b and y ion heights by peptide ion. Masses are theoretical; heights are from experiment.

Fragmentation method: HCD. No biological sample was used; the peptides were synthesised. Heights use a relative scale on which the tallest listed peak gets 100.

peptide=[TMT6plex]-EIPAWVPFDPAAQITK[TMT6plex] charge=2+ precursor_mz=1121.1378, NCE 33
359.2128 92 b1
376.2757 20 y1
472.2969 99 b2
477.3234 24 y2
569.3496 8 b3
590.4075 15 y3
640.3867 38 b4
658.8742 4 y10 2+
718.4661 14 y4
789.5032 11 y5
826.4661 56 b5
860.5403 3 y6
885.4930 1 y14 2+
925.5345 53 b6
957.5930 100 y7
1072.6200 7 y8
1169.6556 1 b8
1219.6884 4 y9
1284.6826 12 b9
1316.7412 64 y10
1415.8096 8 y11
1601.8889 1 y12
1769.9788 7 y14

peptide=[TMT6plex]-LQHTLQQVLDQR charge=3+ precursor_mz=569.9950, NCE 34
175.1190 15 y1
303.1775 100 y2
304.6895 20 b3 2+
343.2543 7 b1
355.2133 66 b4 2+
411.7554 16 b5 2+
418.2045 9 y3
471.3128 27 b2
475.7847 22 b6 2+
531.2885 20 y4
539.8140 35 b7 2+
589.3481 10 b8 2+
608.3718 16 b3
630.3569 21 y5
703.4037 8 b10 2+
709.4194 11 b4
758.4155 21 y6
822.5035 12 b5
886.4741 27 y7
999.5582 14 y8

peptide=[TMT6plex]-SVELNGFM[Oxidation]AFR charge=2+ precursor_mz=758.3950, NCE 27
175.1190 92 y1
317.2022 83 b1
322.1874 12 y2
393.2245 20 y3
416.2707 60 b2
545.3132 100 b3
658.3973 55 b4
744.3497 13 y6
772.4402 42 b5
829.4617 18 b6
858.3927 12 y7
971.4767 23 y8
976.5301 30 b7
1100.5193 13 y9
1123.5656 13 b8
1194.6027 13 b9
1199.5878 23 y10
1341.6710 15 b10

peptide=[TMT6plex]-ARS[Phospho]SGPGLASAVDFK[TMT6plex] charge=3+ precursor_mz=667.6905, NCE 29
229.1579 5 b2 2+
312.6570 16 b3 2+
356.1730 2 b4 2+
369.2234 2 y4 2+
376.2757 42 y1
384.6838 16 b5 2+
433.2102 4 b6 2+
457.3084 2 b2
461.7209 18 b7 2+
518.2629 57 b8 2+
523.3442 78 y2
553.7815 69 b9 2+
597.2975 16 b10 2+
617.3557 7 y10 2+
624.3068 32 b3
632.8160 36 b11 2+
638.3711 100 y3
645.8664 5 y11 2+
682.3503 53 b12 2+
689.3824 4 y12 2+
737.4395 43 y4
739.8637 42 b13 2+
768.3603 6 b5
808.4766 26 y5
813.3979 4 b14 2+
895.5087 33 y6
966.5458 22 y7
1035.5186 3 b8
1106.5557 4 b9
1233.7041 6 y10
1377.7576 4 y12

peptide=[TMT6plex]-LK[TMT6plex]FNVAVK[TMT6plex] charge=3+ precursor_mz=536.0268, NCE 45
343.2543 33 b1
350.7597 20 b2 2+
376.2757 70 y1
424.2939 15 b3 2+
475.3441 40 y2
481.3154 100 b4 2+
530.8496 34 b5 2+
546.3813 62 y3
566.3682 26 b6 2+
615.9023 3 b7 2+
632.4131 7 y7 2+
645.4497 17 y4
700.5121 9 b2
759.4926 19 y5
847.5806 4 b3
906.5610 19 y6
961.6235 21 b4
1060.6919 7 b5
1131.7290 7 b6

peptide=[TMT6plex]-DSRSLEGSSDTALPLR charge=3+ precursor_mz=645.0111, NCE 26
175.1190 38 y1
294.6688 9 b3 2+
338.1848 7 b4 2+
345.1971 38 b1
385.2558 15 y3
394.7268 2 b5 2+
459.2481 32 b6 2+
487.7589 3 b7 2+
498.3398 6 y4
508.7722 2 y10 2+
531.2749 4 b8 2+
569.3770 8 y5
574.7909 3 b9 2+
632.3044 100 b10 2+
670.4246 56 y6
682.8282 9 b11 2+
718.3467 34 b12 2+
774.8888 50 b13 2+
785.4516 6 y7
794.9181 44 y15 2+
823.4152 5 b14 2+
872.4836 6 y8
879.9572 19 b15 2+
959.5156 3 y9
1016.5371 13 y10
1145.5797 2 y11
1258.6637 2 y12
1345.6958 2 y13

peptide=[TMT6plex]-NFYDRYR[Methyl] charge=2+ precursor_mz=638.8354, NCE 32
189.1346 40 y1
344.2131 25 b1
352.1979 8 y2
463.2401 7 b5 2+
491.2816 25 b2
508.2990 81 y3
544.7718 14 b6 2+
623.3260 63 y4
654.3448 8 b3
769.3718 100 b4
786.3893 6 y5
925.4730 8 b5
933.4577 5 y6
1088.5363 10 b6

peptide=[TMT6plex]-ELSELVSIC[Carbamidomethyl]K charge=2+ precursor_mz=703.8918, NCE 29
147.1128 14 y1
307.1435 100 y2
359.2128 6 b1
420.2275 11 y3
472.2969 3 b2
507.2596 35 y4
606.3279 5 y5
688.3715 32 b4
719.4120 4 y6
801.4556 49 b5
900.5240 55 b6
987.5560 66 b7
1100.6400 16 b8
1260.6707 15 b9

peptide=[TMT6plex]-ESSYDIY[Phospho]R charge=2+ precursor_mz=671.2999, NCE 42
175.1190 98 y1
359.2128 41 b1
418.1486 17 y2
446.2448 17 b2
531.2327 87 y3
533.2769 33 b3
646.2596 8 y4
696.3402 12 b4
809.3229 5 y5
811.3671 100 b5
896.3550 3 y6
924.4512 9 b6
983.3870 12 y7

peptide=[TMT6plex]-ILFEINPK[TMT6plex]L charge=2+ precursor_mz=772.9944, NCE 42
343.2543 100 b1
456.3383 58 b2
489.3598 9 y2
586.4125 96 y3
603.4067 27 b3
700.4555 25 y4
707.4471 2 b8 2+
732.4493 57 b4
813.5396 8 y5
845.5334 14 b5
942.5822 5 y6
959.5764 16 b6
1089.6505 6 y7
1202.7346 5 y8

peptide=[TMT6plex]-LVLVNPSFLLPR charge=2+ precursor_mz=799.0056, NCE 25
175.1190 6 y1
272.1717 28 y2
343.2543 100 b1
385.2558 11 y3
442.3227 94 b2
498.3398 6 y4
555.4067 77 b3
654.4752 75 b4
768.5181 69 b5
829.4930 65 y7
943.5359 72 y8
1042.6044 61 y9
1099.6713 10 b8
1155.6885 87 y10
1254.7568 96 y11
1325.8395 41 b10

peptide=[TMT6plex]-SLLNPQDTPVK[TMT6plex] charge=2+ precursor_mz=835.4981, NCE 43
317.2022 100 b1
376.2757 63 y1
430.2863 86 b2
475.3441 7 y2
543.3704 43 b3
572.3969 51 y3
657.4133 36 b4
673.4446 20 y4
754.4661 2 b5
788.4716 4 y5
882.5247 2 b6
916.5301 1 y6
997.5516 5 b7
1013.5829 7 y7
1127.6259 1 y8

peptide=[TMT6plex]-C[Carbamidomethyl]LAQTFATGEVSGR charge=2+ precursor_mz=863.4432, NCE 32
175.1190 52 y1
232.1404 10 y2
319.1725 14 y3
390.2009 100 b1
418.2408 39 y4
503.2849 61 b2
574.3220 57 b3
604.3049 19 y6
702.3806 52 b4
705.3526 20 y7
776.3897 26 y8
803.4283 40 b5
923.4581 33 y9
950.4967 27 b6
1021.5338 28 b7
1024.5059 35 y10
1122.5815 14 b8
1152.5643 36 y11
1179.6029 10 b9
1223.6014 55 y12
1308.6455 21 b10
1336.6855 40 y13
1407.7140 7 b11
1494.7460 5 b12
1551.7675 12 b13